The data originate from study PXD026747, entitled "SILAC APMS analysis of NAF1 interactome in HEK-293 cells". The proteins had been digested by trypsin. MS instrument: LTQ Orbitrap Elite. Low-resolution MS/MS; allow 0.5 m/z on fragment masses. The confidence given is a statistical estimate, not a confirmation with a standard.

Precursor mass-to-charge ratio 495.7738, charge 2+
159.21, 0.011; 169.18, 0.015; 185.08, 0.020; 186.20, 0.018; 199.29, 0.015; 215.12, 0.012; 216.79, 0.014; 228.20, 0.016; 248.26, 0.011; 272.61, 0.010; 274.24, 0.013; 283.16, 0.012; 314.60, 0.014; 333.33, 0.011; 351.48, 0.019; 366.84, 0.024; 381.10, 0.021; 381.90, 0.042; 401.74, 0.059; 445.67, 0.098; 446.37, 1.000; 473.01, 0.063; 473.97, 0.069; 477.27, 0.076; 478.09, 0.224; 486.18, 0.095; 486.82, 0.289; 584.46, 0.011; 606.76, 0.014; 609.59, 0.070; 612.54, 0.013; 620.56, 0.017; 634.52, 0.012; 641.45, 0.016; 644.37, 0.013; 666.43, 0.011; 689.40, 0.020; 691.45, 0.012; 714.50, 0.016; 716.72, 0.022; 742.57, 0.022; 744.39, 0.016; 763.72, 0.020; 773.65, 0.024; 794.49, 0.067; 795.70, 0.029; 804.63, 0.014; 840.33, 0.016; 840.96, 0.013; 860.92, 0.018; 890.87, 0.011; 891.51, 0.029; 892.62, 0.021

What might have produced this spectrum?
VPGQEETVK(+4)
Confidence in the match: fairly confident

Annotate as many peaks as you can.
446.37  y8++
486.82  precursor-H2O++
609.59  y5
794.49  y7
891.51  y8
892.62  y8 isotope

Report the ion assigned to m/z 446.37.
The peak at m/z 446.37 is the ion y8++, which here means the last 8 residues (PGQEETVK), charge 2+.

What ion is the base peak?
What appears at m/z 446.37 is y8++, namely the last 8 residues (PGQEETVK), charge 2+.

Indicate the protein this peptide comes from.
Ubiquitin carboxyl-terminal hydrolase 9X (USP9X, Q93008), residues 321 to 329.